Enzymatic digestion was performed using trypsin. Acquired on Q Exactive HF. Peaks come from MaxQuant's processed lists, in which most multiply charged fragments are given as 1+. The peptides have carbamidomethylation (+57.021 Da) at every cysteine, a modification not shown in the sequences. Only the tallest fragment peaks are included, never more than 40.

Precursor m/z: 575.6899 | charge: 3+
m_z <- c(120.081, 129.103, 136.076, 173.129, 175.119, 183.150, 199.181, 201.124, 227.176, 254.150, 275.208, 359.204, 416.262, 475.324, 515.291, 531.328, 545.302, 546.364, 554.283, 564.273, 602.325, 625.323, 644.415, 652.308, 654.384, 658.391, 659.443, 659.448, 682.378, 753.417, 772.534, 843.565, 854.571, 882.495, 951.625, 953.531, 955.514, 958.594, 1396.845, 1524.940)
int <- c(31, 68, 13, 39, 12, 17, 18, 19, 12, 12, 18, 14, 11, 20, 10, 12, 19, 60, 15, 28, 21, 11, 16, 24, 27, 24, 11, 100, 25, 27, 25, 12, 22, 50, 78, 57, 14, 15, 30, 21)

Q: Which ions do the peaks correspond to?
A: 275.208 y2+, 475.324 y4+, 546.364 y5+, 659.443 y6+, 772.534 y7+, 843.565 y8+, 958.594 y9+, 1396.845 y13+, 1524.940 y14+, 201.124 b2+, 654.384 b6+, 882.495 b8+, 953.531 b9+, 129.103 y1-H2O+, 173.129 a2+, 554.283 int. PIDLD, 625.323 int. PIDLDA

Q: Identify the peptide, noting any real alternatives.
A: SIKPIDLDAIIASIKK (confidence 99%)

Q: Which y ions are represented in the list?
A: y2, y4, y5, y6, y7, y8, y9, y13 and y14.

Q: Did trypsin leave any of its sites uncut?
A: 1; cleavage was missed after K15.

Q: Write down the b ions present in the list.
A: b2, b6, b8 and b9.